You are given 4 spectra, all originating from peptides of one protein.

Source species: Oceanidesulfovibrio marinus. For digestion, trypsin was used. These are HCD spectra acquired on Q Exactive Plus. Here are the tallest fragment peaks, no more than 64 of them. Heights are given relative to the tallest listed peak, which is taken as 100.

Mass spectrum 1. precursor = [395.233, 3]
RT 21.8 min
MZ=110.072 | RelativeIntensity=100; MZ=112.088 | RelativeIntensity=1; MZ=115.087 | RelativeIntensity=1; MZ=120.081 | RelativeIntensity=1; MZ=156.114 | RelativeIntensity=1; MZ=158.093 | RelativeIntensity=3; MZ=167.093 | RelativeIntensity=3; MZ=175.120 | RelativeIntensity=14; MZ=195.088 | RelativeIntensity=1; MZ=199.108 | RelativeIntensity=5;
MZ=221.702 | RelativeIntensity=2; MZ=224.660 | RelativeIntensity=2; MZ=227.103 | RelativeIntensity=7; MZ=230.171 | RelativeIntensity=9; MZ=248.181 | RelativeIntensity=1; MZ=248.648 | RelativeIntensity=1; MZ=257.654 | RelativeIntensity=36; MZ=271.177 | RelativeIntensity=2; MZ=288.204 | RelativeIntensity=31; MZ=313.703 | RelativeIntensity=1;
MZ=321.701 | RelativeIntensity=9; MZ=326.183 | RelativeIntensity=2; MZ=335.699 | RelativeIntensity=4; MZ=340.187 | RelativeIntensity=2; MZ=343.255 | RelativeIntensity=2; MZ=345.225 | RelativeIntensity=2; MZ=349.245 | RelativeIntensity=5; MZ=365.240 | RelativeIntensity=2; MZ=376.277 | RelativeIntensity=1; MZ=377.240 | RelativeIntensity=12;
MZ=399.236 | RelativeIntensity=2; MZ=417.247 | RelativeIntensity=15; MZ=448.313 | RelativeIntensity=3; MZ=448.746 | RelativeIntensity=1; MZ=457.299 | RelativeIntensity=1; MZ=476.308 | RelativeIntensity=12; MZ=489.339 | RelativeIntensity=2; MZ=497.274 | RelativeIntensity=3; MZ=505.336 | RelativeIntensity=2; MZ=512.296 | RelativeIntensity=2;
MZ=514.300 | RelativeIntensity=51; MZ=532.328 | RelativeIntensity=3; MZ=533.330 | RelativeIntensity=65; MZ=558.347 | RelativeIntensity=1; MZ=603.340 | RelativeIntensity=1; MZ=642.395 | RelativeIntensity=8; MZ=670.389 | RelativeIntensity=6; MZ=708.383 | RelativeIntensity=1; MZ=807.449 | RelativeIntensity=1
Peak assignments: 110.072 is Imm-H, 533.330 is b3+, 514.300 is y4+, 257.654 is y4++, 288.204 is y2+, 417.247 is y3+, 175.120 is y1+, 377.240 is b1+, 476.308 is b2+, 230.171 is intact tag, 642.395 is a4+, 227.103 is internal-PE, 670.389 is b4+, 349.245 is a1+, 199.108 is internal-PE-CO, 335.699 is b4++, 167.093 is internal-GH-CO, 497.274 is y4-NH3+, 158.093 is y1-NH3+, 448.313 is a2+, 340.187 is internal-PEL, 271.177 is y2-NH3+, 399.236 is y3-H2O+, 326.183 is y5++, 505.336 is a3+, 448.746 is b6++, 120.081 is Imm-F, 248.648 is y4-H2O++, 112.088 is Imm-R-NH3, 807.449 is y7+, 195.088 is internal-GH, 708.383 is y6+
Candidate sequences:
  (+229.16)-FVGHPELR (99%)

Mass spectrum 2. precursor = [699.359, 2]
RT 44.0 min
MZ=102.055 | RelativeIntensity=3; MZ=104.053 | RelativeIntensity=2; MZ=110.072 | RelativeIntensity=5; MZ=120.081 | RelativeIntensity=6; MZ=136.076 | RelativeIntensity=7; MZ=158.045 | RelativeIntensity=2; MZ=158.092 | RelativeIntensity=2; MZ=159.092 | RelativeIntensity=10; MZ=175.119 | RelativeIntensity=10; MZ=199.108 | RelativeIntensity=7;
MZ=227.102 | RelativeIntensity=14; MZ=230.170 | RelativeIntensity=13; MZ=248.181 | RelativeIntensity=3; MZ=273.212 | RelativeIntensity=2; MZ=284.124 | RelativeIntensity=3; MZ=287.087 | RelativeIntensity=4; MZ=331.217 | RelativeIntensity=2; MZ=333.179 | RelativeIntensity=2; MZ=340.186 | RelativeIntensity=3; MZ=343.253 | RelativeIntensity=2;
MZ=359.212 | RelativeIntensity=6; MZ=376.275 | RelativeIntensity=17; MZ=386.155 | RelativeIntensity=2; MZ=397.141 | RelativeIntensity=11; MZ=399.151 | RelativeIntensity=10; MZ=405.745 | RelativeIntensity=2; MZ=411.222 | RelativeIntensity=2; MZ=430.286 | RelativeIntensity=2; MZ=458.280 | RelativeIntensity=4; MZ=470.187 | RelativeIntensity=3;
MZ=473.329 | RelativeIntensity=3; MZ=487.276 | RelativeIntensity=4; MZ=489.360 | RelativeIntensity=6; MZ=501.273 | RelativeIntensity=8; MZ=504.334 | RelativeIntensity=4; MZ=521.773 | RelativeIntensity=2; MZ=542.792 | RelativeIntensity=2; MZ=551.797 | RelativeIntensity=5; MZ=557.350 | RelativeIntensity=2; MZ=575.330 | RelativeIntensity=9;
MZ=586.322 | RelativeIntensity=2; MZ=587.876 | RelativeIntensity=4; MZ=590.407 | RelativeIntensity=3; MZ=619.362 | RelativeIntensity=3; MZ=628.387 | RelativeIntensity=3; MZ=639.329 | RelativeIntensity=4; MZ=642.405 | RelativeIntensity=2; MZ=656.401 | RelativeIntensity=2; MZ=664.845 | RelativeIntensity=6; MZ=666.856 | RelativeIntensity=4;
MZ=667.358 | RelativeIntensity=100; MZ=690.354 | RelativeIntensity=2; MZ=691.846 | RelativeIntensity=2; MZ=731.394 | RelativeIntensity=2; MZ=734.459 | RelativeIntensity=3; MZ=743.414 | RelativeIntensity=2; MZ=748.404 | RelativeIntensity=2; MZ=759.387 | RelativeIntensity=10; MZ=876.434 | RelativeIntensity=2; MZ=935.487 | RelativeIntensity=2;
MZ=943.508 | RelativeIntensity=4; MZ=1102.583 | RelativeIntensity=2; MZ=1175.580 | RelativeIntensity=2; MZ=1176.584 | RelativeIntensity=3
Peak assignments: 667.358 is precursor-CH4SO++, 230.170 is intact tag, 759.387 is b4+, 159.092 is Imm-W, 175.119 is y1+, 575.330 is y5-CH4SO+, 120.081 is Imm-F, 359.212 is b1+, 458.280 is b2+, 639.329 is y5+, 102.055 is Imm-E, 690.354 is precursor-H2O++, 104.053 is Imm-M, 158.092 is y1-NH3+, 430.286 is a2+, 876.434 is y7-CH4SO+, 331.217 is a1+, 731.394 is a4+
Candidate sequences:
  (+229.16)-EVWDM(+15.99)FGIR (99%)

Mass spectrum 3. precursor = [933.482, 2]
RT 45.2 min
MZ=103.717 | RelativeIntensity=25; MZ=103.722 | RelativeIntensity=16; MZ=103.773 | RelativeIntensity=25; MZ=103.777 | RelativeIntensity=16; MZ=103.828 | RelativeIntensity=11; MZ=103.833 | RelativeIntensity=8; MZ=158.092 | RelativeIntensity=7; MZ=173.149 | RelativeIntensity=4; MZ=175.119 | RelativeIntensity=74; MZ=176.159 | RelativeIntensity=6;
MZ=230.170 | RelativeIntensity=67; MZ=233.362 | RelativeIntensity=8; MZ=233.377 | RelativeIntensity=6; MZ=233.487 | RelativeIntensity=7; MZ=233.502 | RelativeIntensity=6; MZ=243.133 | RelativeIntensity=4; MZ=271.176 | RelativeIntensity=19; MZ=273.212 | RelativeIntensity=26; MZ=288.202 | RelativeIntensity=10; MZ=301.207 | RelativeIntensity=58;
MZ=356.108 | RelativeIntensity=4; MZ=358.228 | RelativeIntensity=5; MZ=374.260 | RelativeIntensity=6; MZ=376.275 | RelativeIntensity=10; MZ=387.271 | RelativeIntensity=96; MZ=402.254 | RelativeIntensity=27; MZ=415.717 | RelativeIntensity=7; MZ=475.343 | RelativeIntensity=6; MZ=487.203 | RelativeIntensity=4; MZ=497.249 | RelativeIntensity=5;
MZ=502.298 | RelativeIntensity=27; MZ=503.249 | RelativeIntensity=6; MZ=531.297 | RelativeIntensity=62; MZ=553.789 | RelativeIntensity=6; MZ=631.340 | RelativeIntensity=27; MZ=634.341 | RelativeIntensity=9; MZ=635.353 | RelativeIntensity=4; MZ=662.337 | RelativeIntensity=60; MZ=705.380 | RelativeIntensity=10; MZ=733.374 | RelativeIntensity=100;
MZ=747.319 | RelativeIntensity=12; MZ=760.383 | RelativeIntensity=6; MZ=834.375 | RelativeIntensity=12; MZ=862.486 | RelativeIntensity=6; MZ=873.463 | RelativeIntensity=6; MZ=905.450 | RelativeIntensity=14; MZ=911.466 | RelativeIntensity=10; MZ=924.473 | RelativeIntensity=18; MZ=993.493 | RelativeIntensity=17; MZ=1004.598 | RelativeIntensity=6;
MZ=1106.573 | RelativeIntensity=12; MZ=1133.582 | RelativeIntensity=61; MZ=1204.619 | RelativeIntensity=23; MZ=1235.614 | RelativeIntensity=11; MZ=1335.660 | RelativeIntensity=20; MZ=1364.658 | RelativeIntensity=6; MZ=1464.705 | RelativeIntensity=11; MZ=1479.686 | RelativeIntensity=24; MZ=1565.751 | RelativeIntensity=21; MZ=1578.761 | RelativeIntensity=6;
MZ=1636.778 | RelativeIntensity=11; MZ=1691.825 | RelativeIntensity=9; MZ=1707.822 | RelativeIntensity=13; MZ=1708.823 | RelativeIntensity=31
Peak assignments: 733.374 is b5+, 387.271 is y3+, 175.119 is y1+, 230.170 is intact tag, 531.297 is b3+, 1133.582 is y9+, 662.337 is b4+, 301.207 is b1+, 502.298 is y4+, 631.340 is y5+, 402.254 is b2+, 273.212 is a1+, 1479.686 is b11+, 1204.619 is y10+, 1565.751 is y13+, 1335.660 is y11+, 271.176 is y2-NH3+, 924.473 is precursor-H2O++, 993.493 is b7+, 1106.573 is b8+, 747.319 is internal-PYLEED, 1235.614 is b9+, 1464.705 is y12+, 705.380 is a5+, 288.202 is y2+, 1691.825 is b13+, 634.341 is a4+, 158.092 is y1-NH3+, 760.383 is y6+, 1364.658 is b10+, 873.463 is y7+, 503.249 is internal-PYLE, 374.260 is a2+, 1578.761 is b12+, 243.133 is internal-LE, 487.203 is internal-LEED
Candidate sequences:
  (+229.16)-ATEMAPYLEEDVLR (99%)

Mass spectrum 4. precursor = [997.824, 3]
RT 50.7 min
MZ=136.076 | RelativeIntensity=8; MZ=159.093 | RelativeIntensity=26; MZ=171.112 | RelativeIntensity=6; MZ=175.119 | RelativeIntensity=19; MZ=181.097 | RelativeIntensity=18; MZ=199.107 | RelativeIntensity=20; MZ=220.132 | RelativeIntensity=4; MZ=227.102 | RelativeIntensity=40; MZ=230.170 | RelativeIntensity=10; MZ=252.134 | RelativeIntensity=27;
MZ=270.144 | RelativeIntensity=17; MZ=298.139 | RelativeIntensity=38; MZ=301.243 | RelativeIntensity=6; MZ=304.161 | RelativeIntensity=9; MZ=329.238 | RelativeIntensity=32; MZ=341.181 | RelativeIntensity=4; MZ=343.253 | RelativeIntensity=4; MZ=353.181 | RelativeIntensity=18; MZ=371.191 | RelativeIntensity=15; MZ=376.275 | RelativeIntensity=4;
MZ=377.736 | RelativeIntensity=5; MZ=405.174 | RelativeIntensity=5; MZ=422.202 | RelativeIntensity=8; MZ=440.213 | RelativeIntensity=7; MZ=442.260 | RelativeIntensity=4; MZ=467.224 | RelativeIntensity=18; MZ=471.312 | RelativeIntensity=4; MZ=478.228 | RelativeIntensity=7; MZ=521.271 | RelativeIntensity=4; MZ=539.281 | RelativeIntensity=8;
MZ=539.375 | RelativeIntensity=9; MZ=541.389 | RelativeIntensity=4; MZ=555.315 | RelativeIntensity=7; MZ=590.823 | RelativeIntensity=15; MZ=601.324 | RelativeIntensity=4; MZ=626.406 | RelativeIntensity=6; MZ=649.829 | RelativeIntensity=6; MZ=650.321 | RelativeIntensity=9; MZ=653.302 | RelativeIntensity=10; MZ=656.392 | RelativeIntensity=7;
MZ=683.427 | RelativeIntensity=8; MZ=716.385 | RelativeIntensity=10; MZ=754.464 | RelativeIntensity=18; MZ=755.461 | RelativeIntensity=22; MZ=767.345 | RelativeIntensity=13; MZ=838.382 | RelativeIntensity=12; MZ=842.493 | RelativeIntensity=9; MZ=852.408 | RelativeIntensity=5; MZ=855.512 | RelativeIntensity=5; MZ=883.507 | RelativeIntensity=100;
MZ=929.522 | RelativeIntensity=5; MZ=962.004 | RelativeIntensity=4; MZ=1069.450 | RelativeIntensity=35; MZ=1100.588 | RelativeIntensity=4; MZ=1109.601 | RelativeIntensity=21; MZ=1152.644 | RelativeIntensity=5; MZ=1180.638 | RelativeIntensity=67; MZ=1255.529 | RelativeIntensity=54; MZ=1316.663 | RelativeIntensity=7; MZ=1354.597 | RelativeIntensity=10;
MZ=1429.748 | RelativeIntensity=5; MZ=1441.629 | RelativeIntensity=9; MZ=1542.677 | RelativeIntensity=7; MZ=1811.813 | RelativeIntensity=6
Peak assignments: 883.507 is b7+, 1180.638 is b10+, 1255.529 is y9+, 227.102 is internal-EP, 298.139 is internal-AEP, 1069.450 is y8+, 329.238 is b1+, 252.134 is internal-APT-H2O, 159.093 is Imm-W, 1109.601 is b9+, 199.107 is internal-PT, 175.119 is y1+, 754.464 is b6+, 181.097 is internal-PT-H2O, 467.224 is y3+, 270.144 is internal-APT, 371.191 is internal-PTAT, 767.345 is y5+, 838.382 is y6+, 230.170 is intact tag, 1354.597 is y10+, 653.302 is y4+, 304.161 is y2+, 1441.629 is y11+, 539.375 is b3+, 136.076 is Imm-Y, 683.427 is b5+, 1542.677 is y12+, 1811.813 is y15+, 626.406 is b4+, 171.112 is internal-PT-CO, 301.243 is a1+, 855.512 is a7+, 1152.644 is a10+, 341.181 is internal-APTA
Candidate sequences:
  (+229.16)-VPLSGAEPEAPTATSVWAC(+57.02)ANWYER (99%)

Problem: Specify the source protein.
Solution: Multifunctional fusion protein (nuoB, A0ABX6NNN2).

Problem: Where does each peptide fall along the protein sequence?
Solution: VPLSGAEPEAPTATSVWACANWYER (310-334), EVWDMFGIR (335-343), FVGHPELR (344-351), ATEMAPYLEEDVLR (372-385).

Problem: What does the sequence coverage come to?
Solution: 56 of its 791 residues (7%).